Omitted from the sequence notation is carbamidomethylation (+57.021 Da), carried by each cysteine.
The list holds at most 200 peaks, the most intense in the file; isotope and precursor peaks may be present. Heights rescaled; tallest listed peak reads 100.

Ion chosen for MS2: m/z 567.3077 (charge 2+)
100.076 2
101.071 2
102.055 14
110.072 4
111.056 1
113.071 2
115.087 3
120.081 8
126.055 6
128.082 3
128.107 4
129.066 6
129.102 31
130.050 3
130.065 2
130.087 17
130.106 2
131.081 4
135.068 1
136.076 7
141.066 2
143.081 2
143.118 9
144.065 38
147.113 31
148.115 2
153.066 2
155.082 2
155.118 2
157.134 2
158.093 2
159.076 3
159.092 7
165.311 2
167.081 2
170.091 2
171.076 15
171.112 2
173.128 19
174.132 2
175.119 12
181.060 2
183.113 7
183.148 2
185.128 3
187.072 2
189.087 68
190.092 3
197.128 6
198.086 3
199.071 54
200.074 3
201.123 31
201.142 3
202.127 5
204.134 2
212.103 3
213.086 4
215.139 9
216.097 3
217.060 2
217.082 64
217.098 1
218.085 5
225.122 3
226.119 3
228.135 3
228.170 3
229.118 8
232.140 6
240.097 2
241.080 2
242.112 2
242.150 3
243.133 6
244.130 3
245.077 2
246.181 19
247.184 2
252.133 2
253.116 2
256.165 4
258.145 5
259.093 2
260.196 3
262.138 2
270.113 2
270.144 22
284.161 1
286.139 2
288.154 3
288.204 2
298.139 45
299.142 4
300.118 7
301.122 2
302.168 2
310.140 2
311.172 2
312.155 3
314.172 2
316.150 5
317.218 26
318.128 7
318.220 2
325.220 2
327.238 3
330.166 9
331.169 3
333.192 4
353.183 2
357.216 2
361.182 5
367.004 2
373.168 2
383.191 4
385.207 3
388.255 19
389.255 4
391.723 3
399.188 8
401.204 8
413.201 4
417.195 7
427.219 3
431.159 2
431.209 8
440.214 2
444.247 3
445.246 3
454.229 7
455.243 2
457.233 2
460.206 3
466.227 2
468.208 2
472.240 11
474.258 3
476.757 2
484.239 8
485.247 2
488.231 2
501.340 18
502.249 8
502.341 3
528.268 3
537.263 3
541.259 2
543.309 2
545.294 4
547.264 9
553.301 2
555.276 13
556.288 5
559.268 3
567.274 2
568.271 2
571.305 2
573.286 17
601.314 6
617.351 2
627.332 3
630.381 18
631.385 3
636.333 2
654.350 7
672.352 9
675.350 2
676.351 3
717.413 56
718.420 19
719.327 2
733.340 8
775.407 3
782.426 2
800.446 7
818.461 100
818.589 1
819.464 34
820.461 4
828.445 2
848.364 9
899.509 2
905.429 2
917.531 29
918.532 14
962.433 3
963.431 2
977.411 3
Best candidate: DTVTSELAAVK, probability 0.99
Mods: none
Mass error: +2.9 ppm
Explained intensity: 64%
Bonds covered: 9 of 10
Protein match: Mitogen-activated protein kinase kinase kinase kinase 2 (MAP4K2, Q12851)
Location: 35-45
Species: Homo sapiens
Residues whose order the peaks leave open: D1-T2
Ion assignments:
102.06: immonium E
115.09: internal AA-CO
129.10: y1-H2O
130.09: y1-NH3
143.08: internal AA
143.12: internal AV-CO
147.11: y1
148.12: y1 isotope
157.13: internal LA-CO
171.11: internal AV
173.13: internal TV-CO
174.13: internal TV-CO isotope
183.11: internal TV-H2O
185.13: internal LA
189.09: a2
190.09: a2 isotope
199.07: b2-H2O
200.07: b2-H2O isotope
201.12: internal TV
202.13: internal TV isotope
215.14: internal EL-CO
217.08: b2
218.09: b2 isotope
225.12: internal EL-H2O
228.17: y2-H2O
242.15: internal AAV
243.13: internal EL
246.18: y2
247.18: y2 isotope
256.17: internal LAA
284.16: internal TVT-H2O
288.15: a3
298.14: b3-H2O
299.14: b3-H2O isotope
300.12: internal TSE-H2O
301.12: internal TSE-H2O isotope
302.17: internal TVT
312.16: internal SEL-H2O
314.17: internal ELA
316.15: b3
317.22: y3
318.13: internal TSE
318.22: y3 isotope
330.17: internal SEL
331.17: internal SEL isotope
385.21: internal ELAA
388.26: y4
389.26: y4 isotope
399.19: b4-H2O
401.20: internal SELA
417.20: b4
501.34: y5
502.34: y5 isotope
630.38: y6
631.39: y6 isotope
717.41: y7
718.42: y7 isotope
800.45: y8-H2O
818.46: y8
819.46: y8 isotope
820.46: y8 2nd isotope
917.53: y9
918.53: y9 isotope
Likely also present: ASEDWWEGR [z=2] - b2 159.08, y1 175.12, y2 232.14, y3 361.18, y4 547.26, y5 733.34, y6 848.36, y7 977.41

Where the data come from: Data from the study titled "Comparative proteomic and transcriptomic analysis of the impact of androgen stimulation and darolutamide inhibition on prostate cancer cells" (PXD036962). Sample organism: Homo sapiens. Experimental condition: strain: VCaP; material: prostate cancer cell line. The digesting enzyme was trypsin. Spectra were recorded on Q Exactive Plus using HCD fragmentation.